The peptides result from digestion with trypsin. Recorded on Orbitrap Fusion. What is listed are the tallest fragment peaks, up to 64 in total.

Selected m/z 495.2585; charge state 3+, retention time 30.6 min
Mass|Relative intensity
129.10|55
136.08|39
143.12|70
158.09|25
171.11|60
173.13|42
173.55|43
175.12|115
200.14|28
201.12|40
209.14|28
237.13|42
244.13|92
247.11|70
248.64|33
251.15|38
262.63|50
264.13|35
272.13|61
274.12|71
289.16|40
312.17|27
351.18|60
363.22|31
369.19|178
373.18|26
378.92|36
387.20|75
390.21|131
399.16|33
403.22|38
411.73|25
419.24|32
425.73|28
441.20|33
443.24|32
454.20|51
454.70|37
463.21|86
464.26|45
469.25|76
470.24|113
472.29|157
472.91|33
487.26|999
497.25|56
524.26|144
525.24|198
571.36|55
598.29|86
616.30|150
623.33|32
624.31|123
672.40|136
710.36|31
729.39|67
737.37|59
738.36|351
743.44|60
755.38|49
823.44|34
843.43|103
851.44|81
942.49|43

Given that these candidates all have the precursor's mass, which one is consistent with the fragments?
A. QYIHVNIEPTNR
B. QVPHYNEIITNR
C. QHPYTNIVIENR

Candidate A. Matches among the b and y ions: 10 for A, 3 for B and 3 for C.

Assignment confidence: very high, 99%
Peak assignments: 136.08 imm. Y | 158.09 y1-NH3 | 175.12 y1 | 209.14 int. HV-CO | 237.13 int. HV | 244.13 y4^2 | 251.15 int. IH | 262.63 b4-H2O^2 | 264.13 a2 | 272.13 y2-NH3 | 274.12 b2-H2O | 289.16 y2 | 312.17 b5-H2O^2 | 351.18 int. HVN | 369.19 b6-H2O^2 | 373.18 y3-NH3 | 387.20 b3-H2O | 390.21 y3 | 425.73 b7-H2O^2 | 464.26 int. IHVN | 469.25 y4-H2O | 470.24 y4-NH3 | 487.26 y4 | 524.26 b4-H2O | 525.24 b4-NH3 | 598.29 y5-H2O | 616.30 y5 | 623.33 b5-H2O | 624.31 b5-NH3 | 729.39 y6 | 737.37 b6-H2O | 738.36 b6-NH3 | 755.38 b6 | 843.43 y7 | 851.44 b7-NH3 | 942.49 y8